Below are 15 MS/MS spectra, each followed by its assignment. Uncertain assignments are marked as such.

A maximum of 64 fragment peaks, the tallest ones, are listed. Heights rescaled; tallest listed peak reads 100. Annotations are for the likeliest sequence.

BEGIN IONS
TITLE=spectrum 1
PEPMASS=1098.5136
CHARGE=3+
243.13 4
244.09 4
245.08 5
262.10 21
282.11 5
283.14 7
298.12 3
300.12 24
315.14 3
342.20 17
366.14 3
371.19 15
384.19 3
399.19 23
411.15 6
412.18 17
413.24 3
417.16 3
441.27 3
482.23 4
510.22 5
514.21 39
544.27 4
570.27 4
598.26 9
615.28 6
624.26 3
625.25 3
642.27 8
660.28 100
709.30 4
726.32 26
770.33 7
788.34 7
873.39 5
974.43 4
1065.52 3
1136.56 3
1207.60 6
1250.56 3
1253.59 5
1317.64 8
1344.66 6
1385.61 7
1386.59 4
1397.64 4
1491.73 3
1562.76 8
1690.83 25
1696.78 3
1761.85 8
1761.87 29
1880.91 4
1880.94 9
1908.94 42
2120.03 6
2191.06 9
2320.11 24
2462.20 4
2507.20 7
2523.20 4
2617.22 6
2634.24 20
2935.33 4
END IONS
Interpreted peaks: 262.10 -> y2, 660.28 -> y6, 788.34 -> y7, 974.43 -> y8, 1385.61 -> y12, 342.20 -> b3, 441.27 -> b4, 1065.52 -> b11, 1136.56 -> b12, 1207.60 -> b13, 1344.66 -> b14, 1491.73 -> b15, 1562.76 -> b16, 1690.83 -> b17, 1761.87 -> b18, 1908.94 -> b19, 2120.03 -> b21, 2191.06 -> b22, 2320.11 -> b23, 1253.59 -> b24^2+, 2634.24 -> b25, 1317.64 -> b25^2+, 244.09 -> y2-18, 245.08 -> y2-17, 642.27 -> y6-18, 770.33 -> y7-18, 2935.33 -> y28-17, 2617.22 -> b25-17, 1880.94 -> a19, 243.13 -> int. LE, 282.11 -> int. PSD-18, 283.14 -> int. PNA, 300.12 -> int. PSD, 315.14 -> int. WQ, 399.19 -> int. PSDV, 412.18 -> int. PNAE, 413.24 -> int. LEVA, 417.16 -> int. SDVD, 514.21 -> int. PSDVD, 598.26 -> int. PNAEW, 726.32 -> int. PNAEWQ
Top candidate: VLEVASGSGQHAAHFAQAFPNAEWQPSDVDQ
Assignment confidence: 0.99
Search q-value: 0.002; Residues whose order the peaks leave open: V1-E3, A5-H11, P20-N21, P26-V29, D30-Q31

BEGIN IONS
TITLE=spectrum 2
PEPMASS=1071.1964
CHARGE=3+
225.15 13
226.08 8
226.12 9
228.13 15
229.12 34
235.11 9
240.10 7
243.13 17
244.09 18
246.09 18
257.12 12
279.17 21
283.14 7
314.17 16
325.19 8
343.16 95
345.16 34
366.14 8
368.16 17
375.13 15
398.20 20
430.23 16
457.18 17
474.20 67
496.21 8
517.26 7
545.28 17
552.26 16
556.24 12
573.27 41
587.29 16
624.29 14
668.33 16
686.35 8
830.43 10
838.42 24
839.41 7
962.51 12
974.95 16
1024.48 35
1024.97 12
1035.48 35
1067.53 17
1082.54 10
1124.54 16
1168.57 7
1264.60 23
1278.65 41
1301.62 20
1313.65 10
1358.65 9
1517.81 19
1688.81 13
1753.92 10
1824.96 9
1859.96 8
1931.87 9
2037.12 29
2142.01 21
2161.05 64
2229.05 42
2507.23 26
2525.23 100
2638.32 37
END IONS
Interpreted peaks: 279.17 -> y2, 1358.65 -> y13, 1688.81 -> y17, 229.12 -> b2, 343.16 -> b3, 474.20 -> b4, 573.27 -> b5, 686.35 -> b6, 457.18 -> b4-17, 556.24 -> b5-17, 668.33 -> b12-18^2+, 1067.53 -> b22-18^2+, 545.28 -> a5, 228.13 -> int. GGL, 345.16 -> int. NMV, 375.13 -> int. ENM
Top candidate: VENMVIPTQGHFGISAATGGLADDHDVLSFL
Assignment confidence: 0.90
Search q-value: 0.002; Residues whose order the peaks leave open: V1-E2, P7-I14, S15-T18, G19-S29, F30-L31

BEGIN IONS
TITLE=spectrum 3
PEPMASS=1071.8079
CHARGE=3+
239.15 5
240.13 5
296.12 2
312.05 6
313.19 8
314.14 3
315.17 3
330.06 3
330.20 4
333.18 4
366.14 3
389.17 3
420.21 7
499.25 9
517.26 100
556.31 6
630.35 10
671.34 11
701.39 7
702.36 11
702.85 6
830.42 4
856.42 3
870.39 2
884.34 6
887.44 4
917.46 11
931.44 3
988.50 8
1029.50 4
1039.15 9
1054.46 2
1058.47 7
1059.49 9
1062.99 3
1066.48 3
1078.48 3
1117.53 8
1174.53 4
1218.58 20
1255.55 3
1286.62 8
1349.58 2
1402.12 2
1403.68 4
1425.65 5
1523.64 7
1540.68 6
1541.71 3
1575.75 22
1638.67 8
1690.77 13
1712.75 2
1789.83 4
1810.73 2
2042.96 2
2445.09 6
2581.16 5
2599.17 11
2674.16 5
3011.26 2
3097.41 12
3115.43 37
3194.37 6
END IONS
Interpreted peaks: 333.18 -> y3, 420.21 -> y4, 517.26 -> y5, 630.35 -> y6, 701.39 -> y7, 830.42 -> y8, 917.46 -> y9, 988.50 -> y10, 1117.53 -> y11, 1218.58 -> y12, 1403.68 -> y14, 702.36 -> y14^2+, 1575.75 -> y16, 1690.77 -> y17, 1789.83 -> y18, 1078.48 -> y21^2+, 313.19 -> b3, 556.31 -> b5, 671.34 -> b6, 856.42 -> b8, 1058.47 -> b10, 1523.64 -> b14, 1638.67 -> b15, 1810.73 -> b17, 315.17 -> y3-18, 499.25 -> y5-18, 1029.50 -> y21-98^2+, 2445.09 -> y25-98, 1402.12 -> y28-98^2+, 3011.26 -> y29-18, 1255.55 -> b12-98, 1425.65 -> b14-98, 1540.68 -> b15-98, 1712.75 -> b17-98, 2599.17 -> b26-98, 1039.15 -> prec-98^3+, 296.12 -> int. PSE-18, 314.14 -> int. PSE, 389.17 -> int. TEAS
Top candidate: AIQKDDGQSDS[Phospho]QAVDGDGKTEASEALPSEGK
Assignment confidence: 0.95
Residues whose order the peaks leave open: A1-Q3, K4-D5, G7-Q8, S9-D10, S11-A13, G16-D17, G18-K19, E29-K31

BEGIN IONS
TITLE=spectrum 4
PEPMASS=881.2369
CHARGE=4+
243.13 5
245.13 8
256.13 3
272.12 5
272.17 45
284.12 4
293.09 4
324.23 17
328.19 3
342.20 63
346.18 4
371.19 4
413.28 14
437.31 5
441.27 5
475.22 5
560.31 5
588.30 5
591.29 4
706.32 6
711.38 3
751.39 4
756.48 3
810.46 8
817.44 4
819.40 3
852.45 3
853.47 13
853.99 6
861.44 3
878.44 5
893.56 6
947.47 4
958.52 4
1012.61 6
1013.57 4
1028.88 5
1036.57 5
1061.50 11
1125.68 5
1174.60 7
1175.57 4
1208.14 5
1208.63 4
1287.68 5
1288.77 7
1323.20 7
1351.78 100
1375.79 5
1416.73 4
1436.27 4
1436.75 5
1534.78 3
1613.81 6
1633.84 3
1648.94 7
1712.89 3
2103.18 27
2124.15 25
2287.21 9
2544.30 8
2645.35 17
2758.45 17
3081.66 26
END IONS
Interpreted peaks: 756.48 -> y7, 1125.68 -> y11, 1351.78 -> y13, 1648.94 -> y16, 2124.15 -> y21, 2287.21 -> y22, 1208.14 -> y23^2+, 2544.30 -> y24, 2645.35 -> y25, 1323.20 -> y25^2+, 2758.45 -> y26, 1436.27 -> y27^2+, 3081.66 -> y29, 342.20 -> b3, 441.27 -> b4, 413.28 -> a4, 243.13 -> int. EL, 256.13 -> int. GPT, 324.23 -> int. PIL, 328.19 -> int. LDV, 371.19 -> int. ELGA, 437.31 -> int. PILL
Top candidate: LLDVPILLTEQYPEGLGPTVPELGAQGIRPVSK + a sodium ion in place of a proton (+21.982 Da) (site open)
Assignment confidence: 0.40

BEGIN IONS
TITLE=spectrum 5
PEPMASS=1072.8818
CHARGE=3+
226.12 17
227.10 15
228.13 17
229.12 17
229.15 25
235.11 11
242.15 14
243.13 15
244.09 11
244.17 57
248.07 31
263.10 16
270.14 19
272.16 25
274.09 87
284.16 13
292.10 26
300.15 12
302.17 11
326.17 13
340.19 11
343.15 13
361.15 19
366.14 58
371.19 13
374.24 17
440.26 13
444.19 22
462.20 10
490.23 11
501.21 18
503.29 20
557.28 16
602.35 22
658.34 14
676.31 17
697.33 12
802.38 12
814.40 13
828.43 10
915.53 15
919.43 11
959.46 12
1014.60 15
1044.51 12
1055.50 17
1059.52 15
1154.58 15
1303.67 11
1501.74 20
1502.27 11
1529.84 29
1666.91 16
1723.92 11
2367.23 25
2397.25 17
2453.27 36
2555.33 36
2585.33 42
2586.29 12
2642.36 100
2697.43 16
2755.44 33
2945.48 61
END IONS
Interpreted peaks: 374.24 -> y3, 503.29 -> y4, 602.35 -> y5, 915.53 -> y8, 1014.60 -> y9, 1529.84 -> y14, 1723.92 -> y15, 2367.23 -> y22, 2555.33 -> y24, 2642.36 -> y25, 2755.44 -> y26, 1501.74 -> y28^2+, 302.17 -> b3, 462.20 -> b4, 284.16 -> b3-18, 444.19 -> b4-18, 557.28 -> b5-18, 300.15 -> int. VEA, 361.15 -> int. LSC[Carbamidomethyl]
Top candidate: TLSC[Carbamidomethyl]LSTSTDAASVVH[Carbamidomethyl]STDLVVEAIVENLK
Assignment confidence: 0.20
Could also be: TLSC[Carbamidomethyl]LSTSTD[Carbamidomethyl]AASVVHSTDLVVEAIVENLK [0.15]

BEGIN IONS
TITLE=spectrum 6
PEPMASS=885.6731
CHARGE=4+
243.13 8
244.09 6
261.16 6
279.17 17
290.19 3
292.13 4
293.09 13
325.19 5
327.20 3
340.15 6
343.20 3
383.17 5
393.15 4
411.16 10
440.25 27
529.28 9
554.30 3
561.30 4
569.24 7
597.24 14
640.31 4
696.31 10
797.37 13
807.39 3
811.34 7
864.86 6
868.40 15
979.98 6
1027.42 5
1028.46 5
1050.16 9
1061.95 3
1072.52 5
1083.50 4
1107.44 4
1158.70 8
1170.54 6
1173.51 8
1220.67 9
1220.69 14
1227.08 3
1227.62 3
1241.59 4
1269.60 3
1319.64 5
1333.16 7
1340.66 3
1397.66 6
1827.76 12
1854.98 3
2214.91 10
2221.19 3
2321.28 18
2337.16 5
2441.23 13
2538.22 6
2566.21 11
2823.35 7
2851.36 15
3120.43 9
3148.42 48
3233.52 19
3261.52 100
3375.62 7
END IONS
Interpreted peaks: 279.17 -> y2, 1158.70 -> y10, 411.16 -> b4, 597.24 -> b5, 696.31 -> b6, 811.34 -> b7, 864.86 -> b14^2+, 1827.76 -> b15, 1027.42 -> b17^2+, 1107.44 -> b18^2+, 3148.42 -> b27, 1050.16 -> b27^3+, 3261.52 -> b28, 261.16 -> y2-18, 2321.28 -> y20-18, 393.15 -> b4-18, 383.17 -> a4, 3120.43 -> a27, 3233.52 -> a28, 243.13 -> int. EI
Top candidate: GESHWVDDDC[Carbamidomethyl]EEIRVPEC[Carbamidomethyl]PAGFVRPPLIIF
Assignment confidence: 0.90
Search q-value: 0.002; Residues whose order the peaks leave open: G1-H4, D8-R14, P16-E17, P19-A20, G21-L27, I29-F30

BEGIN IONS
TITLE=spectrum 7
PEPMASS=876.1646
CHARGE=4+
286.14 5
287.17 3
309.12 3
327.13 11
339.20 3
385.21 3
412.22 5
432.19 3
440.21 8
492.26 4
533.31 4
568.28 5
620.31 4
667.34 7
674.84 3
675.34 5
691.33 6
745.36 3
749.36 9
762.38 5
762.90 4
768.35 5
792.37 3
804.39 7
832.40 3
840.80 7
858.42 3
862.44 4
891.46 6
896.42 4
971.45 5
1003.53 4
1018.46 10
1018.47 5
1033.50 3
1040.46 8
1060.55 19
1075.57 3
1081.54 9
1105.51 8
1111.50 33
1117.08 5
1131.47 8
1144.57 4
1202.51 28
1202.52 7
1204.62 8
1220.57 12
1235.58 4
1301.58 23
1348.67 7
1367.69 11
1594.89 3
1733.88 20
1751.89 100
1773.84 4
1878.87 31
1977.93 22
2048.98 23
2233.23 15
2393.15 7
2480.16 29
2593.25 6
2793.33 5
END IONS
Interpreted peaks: no ion series assigned
Top candidate: no reliable match

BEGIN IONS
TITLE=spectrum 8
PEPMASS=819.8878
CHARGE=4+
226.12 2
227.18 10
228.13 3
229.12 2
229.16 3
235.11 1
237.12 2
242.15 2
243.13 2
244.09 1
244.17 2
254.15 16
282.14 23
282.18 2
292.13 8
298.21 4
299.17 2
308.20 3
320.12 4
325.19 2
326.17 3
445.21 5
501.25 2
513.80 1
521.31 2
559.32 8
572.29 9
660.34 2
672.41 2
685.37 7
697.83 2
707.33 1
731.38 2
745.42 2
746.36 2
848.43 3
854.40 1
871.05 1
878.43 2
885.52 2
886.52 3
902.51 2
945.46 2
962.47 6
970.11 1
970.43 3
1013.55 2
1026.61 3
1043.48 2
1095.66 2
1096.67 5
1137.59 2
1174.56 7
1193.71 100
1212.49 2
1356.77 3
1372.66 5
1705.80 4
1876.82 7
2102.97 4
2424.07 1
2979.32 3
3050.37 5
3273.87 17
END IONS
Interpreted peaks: 501.25 -> y3, 572.29 -> y4, 685.37 -> y5, 848.43 -> y6, 962.47 -> y7, 1174.56 -> y9, 2424.07 -> y21, 970.11 -> y26^3+, 2979.32 -> y27, 3050.37 -> y28, 227.18 -> b2, 298.21 -> b3, 2102.97 -> b21, 945.46 -> y7-17, 1043.48 -> b21-17^2+
Top candidate: LLAAGQLADALSQFHAAVDGDPDNYIAYYR + a calcium ion in place of two protons (+37.947 Da) (site open)
Assignment confidence: 0.40

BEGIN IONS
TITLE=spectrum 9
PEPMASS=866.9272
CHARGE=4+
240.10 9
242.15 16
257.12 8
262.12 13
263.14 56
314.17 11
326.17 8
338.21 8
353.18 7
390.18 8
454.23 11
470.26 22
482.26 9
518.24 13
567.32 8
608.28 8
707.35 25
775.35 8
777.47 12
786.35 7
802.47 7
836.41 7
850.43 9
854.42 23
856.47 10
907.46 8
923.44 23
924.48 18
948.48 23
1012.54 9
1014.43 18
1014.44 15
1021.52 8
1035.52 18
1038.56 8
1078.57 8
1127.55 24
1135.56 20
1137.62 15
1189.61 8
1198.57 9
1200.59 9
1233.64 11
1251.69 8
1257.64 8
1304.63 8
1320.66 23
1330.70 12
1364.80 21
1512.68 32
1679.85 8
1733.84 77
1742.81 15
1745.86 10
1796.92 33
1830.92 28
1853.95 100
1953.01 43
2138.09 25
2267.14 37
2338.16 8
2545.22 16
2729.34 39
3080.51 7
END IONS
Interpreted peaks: 454.23 -> y4, 567.32 -> y5, 1257.64 -> y11, 850.43 -> y15^2+, 1796.92 -> y16, 1853.95 -> y17, 1953.01 -> y18, 1012.54 -> y19^2+, 2138.09 -> y20, 2267.14 -> y21, 2338.16 -> y22, 608.28 -> b5, 707.35 -> b6, 854.42 -> b7, 1014.44 -> b8, 1127.55 -> b9, 1198.57 -> b10, 1512.68 -> b13, 836.41 -> b7-18, 314.17 -> int. LAE
Top candidate: DNLH[Carbamidomethyl]AVFC[Carbamidomethyl]LAENAVGPNATRPDDIHLLYSGK
Assignment confidence: 0.35
Could also be: [Carbamidomethyl]-DNLHAVFC[Carbamidomethyl]LAENAVGPNATRPDDIHLLYSGK [0.15]; D[Carbamidomethyl]NLHAVFC[Carbamidomethyl]LAENAVGPNATRPDDIHLLYSGK [0.15]

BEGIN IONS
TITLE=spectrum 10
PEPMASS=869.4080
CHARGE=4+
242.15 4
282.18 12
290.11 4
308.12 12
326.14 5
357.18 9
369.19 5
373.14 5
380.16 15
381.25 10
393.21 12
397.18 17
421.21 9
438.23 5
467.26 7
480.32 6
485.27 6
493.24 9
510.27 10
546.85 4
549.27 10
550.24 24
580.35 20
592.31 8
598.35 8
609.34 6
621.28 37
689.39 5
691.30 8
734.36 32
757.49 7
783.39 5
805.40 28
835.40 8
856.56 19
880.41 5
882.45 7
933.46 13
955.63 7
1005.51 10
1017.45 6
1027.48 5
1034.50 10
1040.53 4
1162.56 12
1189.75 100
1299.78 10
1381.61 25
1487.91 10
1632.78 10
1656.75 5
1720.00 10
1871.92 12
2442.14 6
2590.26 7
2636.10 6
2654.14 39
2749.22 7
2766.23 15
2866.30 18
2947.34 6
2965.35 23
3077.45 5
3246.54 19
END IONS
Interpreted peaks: 550.24 -> y4, 621.28 -> y5, 734.36 -> y6, 805.40 -> y7, 933.46 -> y8, 1034.50 -> y9, 1162.56 -> y11, 1656.75 -> y15, 2654.14 -> y24, 2866.30 -> y26, 2965.35 -> y27, 3246.54 -> y30, 326.14 -> b3, 397.18 -> b4, 510.27 -> b5, 609.34 -> b6, 2636.10 -> y24-18, 2749.22 -> y25-18, 2947.34 -> y27-18, 380.16 -> b4-17, 493.24 -> b5-17, 592.31 -> b6-17, 369.19 -> a4, 242.15 -> int. QI, 282.18 -> int. PAI, 381.25 -> int. PAIV, 480.32 -> int. PAIVV
Top candidate: NNPAIVVIGNNGQINYDHQNDGATQALASC[Carbamidomethyl]QR with a sodium ion in place of a proton (+21.982 Da); the site is not settled
Assignment confidence: 0.40

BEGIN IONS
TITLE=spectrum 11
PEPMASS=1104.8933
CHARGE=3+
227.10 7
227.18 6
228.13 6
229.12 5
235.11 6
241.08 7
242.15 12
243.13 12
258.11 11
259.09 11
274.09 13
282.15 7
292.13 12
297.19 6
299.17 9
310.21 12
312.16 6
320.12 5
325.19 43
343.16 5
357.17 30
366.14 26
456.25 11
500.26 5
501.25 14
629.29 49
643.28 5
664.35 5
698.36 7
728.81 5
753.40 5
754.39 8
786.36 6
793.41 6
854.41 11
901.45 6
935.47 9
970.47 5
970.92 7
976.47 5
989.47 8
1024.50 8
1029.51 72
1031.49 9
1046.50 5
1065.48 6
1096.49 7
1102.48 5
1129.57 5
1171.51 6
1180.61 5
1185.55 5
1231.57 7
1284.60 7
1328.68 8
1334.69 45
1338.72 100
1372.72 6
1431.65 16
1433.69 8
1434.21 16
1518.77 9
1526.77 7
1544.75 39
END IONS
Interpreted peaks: no ion series assigned
Top candidate: unassigned

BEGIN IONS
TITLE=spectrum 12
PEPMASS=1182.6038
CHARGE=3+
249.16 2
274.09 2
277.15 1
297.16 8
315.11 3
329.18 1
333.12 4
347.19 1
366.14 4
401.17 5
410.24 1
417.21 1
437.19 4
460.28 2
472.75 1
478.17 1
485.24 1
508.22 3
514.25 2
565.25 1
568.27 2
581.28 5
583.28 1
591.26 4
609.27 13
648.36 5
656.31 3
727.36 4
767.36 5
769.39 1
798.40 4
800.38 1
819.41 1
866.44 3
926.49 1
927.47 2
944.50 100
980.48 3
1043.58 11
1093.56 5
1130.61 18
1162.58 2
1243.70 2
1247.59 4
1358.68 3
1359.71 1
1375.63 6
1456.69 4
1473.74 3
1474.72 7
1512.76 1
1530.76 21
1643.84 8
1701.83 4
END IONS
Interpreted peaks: 347.19 -> y3, 460.28 -> y4, 648.36 -> y6, 944.50 -> y9, 472.75 -> y9^2+, 1043.58 -> y10, 1130.61 -> y11, 1243.70 -> y12, 1473.74 -> y14, 1530.76 -> y15, 1643.84 -> y16, 277.15 -> b2, 437.19 -> b3, 508.22 -> b4, 609.27 -> b5, 819.41 -> b7, 1247.59 -> b11, 1375.63 -> b12, 1701.83 -> b15, 329.18 -> y3-18, 926.49 -> y9-18, 927.47 -> y9-17, 1512.76 -> y15-18, 591.26 -> b5-18, 1456.69 -> b13-18, 249.16 -> a2, 297.16 -> int. PAQ, 315.11 -> int. C[Carbamidomethyl]AT-18, 333.12 -> int. C[Carbamidomethyl]AT, 401.17 -> int. LGDD, 485.24 -> int. PAQST
Top candidate: YIC[Carbamidomethyl]ATPLNNEAQVNLSLLGDDLSVPAQSTLEAK with an M+1 precursor
Assignment confidence: 0.99
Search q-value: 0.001; Residues whose order the peaks leave open: Y1-I2, P6-L7, N8-A11, V13-L15, S16-L17, P25-Q27, S28-T29, E31-K33

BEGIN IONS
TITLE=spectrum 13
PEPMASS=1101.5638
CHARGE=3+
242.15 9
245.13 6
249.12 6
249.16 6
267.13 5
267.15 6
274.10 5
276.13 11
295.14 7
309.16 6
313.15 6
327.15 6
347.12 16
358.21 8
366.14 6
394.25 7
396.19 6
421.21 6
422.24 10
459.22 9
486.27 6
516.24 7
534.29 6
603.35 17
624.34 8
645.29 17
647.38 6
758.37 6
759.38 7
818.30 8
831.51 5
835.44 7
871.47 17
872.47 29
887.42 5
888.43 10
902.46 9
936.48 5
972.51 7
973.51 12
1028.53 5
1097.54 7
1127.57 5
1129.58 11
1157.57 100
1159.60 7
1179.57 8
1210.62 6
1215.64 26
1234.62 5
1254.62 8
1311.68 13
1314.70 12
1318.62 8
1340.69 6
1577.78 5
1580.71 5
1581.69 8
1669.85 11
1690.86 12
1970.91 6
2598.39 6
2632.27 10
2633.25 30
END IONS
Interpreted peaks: 267.13 -> y2, 624.34 -> y5, 835.44 -> y7, 936.48 -> y8, 1028.53 -> b9, 1157.57 -> b10, 1254.62 -> b11, 1577.78 -> b14, 1690.86 -> b15, 902.46 -> b16^2+, 1127.57 -> b20^2+, 1234.62 -> b22^2+, 249.12 -> y2-18, 396.19 -> y3-18, 1129.58 -> a10, 309.16 -> int. PNP, 313.15 -> int. TPN, 358.21 -> int. PIF, 421.21 -> int. EPPP, 422.24 -> int. PNPI, 534.29 -> int. PPPEL, 647.38 -> int. PPPELL
Top candidate: INSQRPFNAEPPPELLTEGYITPNPIFFT
Assignment confidence: 0.90
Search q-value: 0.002; Residues whose order the peaks leave open: I1-A9, P12-E14, T17-Y20, P23-N24, P25-F27, F28-T29

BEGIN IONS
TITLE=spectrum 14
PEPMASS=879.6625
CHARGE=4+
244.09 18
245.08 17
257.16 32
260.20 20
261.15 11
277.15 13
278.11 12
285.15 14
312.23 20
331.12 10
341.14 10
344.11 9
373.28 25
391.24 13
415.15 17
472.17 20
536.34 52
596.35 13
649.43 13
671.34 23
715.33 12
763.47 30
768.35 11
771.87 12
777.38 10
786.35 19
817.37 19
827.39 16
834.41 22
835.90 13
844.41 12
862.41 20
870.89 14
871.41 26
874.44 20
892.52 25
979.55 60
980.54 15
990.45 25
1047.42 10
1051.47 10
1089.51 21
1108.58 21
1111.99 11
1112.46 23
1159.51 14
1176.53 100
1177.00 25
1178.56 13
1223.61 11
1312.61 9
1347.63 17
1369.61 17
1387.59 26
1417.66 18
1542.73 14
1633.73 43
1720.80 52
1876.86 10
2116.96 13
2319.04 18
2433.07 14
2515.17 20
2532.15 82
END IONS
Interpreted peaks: 260.20 -> y2, 373.28 -> y3, 536.34 -> y4, 649.43 -> y5, 763.47 -> y6, 892.52 -> y7, 979.55 -> y8, 1108.58 -> y9, 1223.61 -> y10, 1178.56 -> y21^2+, 786.35 -> b7, 1417.66 -> b13, 768.35 -> b7-18, 331.12 -> int. SEN
Top candidate: SAYNVNHPNYGTVDM[Carbamidomethyl]TTGIEADESENIYLIK
Assignment confidence: 0.25
Could also be: SAYNVNHPNYGTVD[Carbamidomethyl]MTTGIEADESENIYLIK [0.10]

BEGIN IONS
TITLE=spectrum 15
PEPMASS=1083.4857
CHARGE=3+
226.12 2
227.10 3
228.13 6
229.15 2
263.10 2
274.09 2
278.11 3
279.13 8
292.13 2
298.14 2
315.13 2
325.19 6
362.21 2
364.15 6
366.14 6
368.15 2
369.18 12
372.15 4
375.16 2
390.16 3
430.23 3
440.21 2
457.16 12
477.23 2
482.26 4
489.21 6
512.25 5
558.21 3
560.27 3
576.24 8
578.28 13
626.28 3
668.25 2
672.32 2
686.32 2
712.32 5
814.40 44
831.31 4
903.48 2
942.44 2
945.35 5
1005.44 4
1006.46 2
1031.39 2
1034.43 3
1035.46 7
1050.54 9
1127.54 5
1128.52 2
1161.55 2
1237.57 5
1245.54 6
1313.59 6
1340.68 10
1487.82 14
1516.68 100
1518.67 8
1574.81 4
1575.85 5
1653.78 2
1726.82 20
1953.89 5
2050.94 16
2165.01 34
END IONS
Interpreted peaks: 390.16 -> y4, 576.24 -> y5, 1005.44 -> y10, 1161.55 -> y11, 1516.68 -> y14, 1726.82 -> y16, 362.21 -> b3, 477.23 -> b4, 578.28 -> b5, 1034.43 -> b9, 315.13 -> y3-18, 372.15 -> y4-18, 560.27 -> b5-18, 325.19 -> int. NPL, 364.15 -> int. FDT, 375.16 -> int. PNY, 457.16 -> int. PDED, 489.21 -> int. PNYN, 512.25 -> int. PEER, 668.25 -> int. PDEDPN
Top candidate: TIFDTPDEDPNYNPLPEERPGGFAWGEGQ
Assignment confidence: 0.90
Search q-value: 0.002; Residues whose order the peaks leave open: T1-F3, P6-D9, P10-N13, P14-L15, P16-E18, P20-A24, G26-Q29

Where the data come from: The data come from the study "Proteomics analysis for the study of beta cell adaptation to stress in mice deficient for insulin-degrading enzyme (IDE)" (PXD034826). Taxonomy: Mus musculus. Peptides were generated by digestion with trypsin. What were the spectra measured on? timsTOF. Where isotope peaks gave a fragment's charge, it was converted to its singly charged m/z.